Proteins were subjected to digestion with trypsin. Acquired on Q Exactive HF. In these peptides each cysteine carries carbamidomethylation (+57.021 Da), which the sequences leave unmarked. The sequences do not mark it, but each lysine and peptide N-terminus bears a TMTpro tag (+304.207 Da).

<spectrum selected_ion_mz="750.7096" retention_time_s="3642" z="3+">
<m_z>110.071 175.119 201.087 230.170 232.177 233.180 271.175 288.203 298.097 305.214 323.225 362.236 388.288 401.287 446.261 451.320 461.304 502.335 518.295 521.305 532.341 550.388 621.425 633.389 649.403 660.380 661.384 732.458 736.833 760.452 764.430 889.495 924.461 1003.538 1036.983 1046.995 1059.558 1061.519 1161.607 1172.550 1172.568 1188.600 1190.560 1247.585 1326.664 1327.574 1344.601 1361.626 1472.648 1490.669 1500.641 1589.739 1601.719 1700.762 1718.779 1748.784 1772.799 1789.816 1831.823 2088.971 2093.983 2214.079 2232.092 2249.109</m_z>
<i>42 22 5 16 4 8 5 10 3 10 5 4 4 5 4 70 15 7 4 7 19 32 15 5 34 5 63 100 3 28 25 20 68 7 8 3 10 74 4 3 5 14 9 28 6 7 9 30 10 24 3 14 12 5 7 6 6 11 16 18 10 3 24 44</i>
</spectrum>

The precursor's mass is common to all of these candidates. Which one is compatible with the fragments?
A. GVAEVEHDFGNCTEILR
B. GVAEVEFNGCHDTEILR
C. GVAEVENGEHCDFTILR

C

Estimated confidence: 0.99
Peaks accounted for: Imm-H = 110.07; y1 = 175.12; internal-AE = 201.09; y2-NH3 = 271.18; y2 = 288.20; internal-HC = 298.10; intact tag = 305.21; b1 = 362.24; y3 = 401.29; b2 = 461.30; y4 = 502.34; b3 = 532.34; a4 = 633.39; y5 = 649.40; b4 = 661.38; a5 = 732.46; y12-H2O^2 = 736.83; b5 = 760.45; y6 = 764.43; b6 = 889.50; y7 = 924.46; b7 = 1003.54; y8 = 1061.52; y9-H2O = 1172.55; b9-NH3 = 1172.57; y9 = 1190.56; y10 = 1247.59; b10 = 1326.66; y11-NH3 = 1344.60; y11 = 1361.63; y12-H2O = 1472.65; y12 = 1490.67; y13 = 1589.74; b12 = 1601.72; y14-H2O = 1700.76; y14 = 1718.78; b13 = 1748.78; y15-NH3 = 1772.80; y15 = 1789.82; b14-H2O = 1831.82